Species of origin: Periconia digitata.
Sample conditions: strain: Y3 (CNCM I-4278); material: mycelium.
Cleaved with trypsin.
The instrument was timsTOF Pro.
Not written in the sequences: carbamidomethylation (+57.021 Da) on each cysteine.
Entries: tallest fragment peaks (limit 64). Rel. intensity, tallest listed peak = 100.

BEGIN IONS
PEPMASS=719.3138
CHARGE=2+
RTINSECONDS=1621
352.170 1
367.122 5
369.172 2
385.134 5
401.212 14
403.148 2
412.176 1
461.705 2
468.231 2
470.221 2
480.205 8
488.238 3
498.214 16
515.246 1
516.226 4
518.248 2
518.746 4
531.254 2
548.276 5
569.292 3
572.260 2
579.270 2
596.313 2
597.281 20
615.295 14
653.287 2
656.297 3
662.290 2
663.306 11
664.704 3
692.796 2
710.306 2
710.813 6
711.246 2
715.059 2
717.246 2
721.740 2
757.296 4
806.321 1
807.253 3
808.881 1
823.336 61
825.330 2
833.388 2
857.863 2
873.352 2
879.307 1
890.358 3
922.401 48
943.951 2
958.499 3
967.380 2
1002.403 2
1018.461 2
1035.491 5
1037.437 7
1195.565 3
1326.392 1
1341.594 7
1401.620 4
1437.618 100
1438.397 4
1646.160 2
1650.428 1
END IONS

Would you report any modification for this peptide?
No, none to report.

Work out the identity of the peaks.
385.134 b4-H2O | 401.212 y3 | 403.148 b4 | 412.176 y6++ | 461.705 y7++ | 498.214 b5-H2O | 516.226 b5 | 518.248 y8++ | 531.254 y4-NH3 | 548.276 y4 | 597.281 y10++ | 615.295 b6 | 663.306 y5 | 710.306 precursor-H2O++ | 710.813 precursor-NH3++ | 806.321 y6-NH3 | 823.336 y6 | 890.358 b8 | 922.401 y7 | 1018.461 y8-NH3 | 1035.491 y8 | 1437.618 precursor

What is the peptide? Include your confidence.
  EDGTLVCDFPER, probability 0.99

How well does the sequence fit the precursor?
-7.7 ppm, based on a calculated m/z of 719.3194.

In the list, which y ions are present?
y3, y4, y5, y6, y7, y8 and y10.

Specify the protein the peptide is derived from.
Phospholipid/glycerol acyltransferase domain-containing protein (PDIGIT_LOCUS6312, A0A9W4XIK2), residues 138 to 149.